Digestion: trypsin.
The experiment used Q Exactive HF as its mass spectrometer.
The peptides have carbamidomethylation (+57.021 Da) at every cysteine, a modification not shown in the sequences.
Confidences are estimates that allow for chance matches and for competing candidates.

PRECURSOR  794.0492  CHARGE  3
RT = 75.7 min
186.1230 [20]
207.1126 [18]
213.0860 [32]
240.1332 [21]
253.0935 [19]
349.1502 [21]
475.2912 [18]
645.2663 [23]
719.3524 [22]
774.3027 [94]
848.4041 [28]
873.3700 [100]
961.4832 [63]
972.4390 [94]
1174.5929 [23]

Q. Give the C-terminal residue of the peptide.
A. Lysine, written K.

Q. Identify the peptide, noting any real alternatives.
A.
1) HDGTSFEVVYANVLEEDEKAK: 0.99

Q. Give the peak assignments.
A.
- b2, 253.0935
- int. YAN, 349.1502
- y4, 475.2912
- b6, 645.2663
- y6, 719.3524
- b7, 774.3027
- y7, 848.4041
- b8, 873.3700
- y8, 961.4832
- b9, 972.4390
- y10, 1174.5929

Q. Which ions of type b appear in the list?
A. b2, b6, b7, b8 and b9.

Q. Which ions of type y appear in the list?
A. y4, y6, y7, y8 and y10.

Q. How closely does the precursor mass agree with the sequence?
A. Compared with the calculated m/z (794.0483), the error amounts to +1.1 ppm.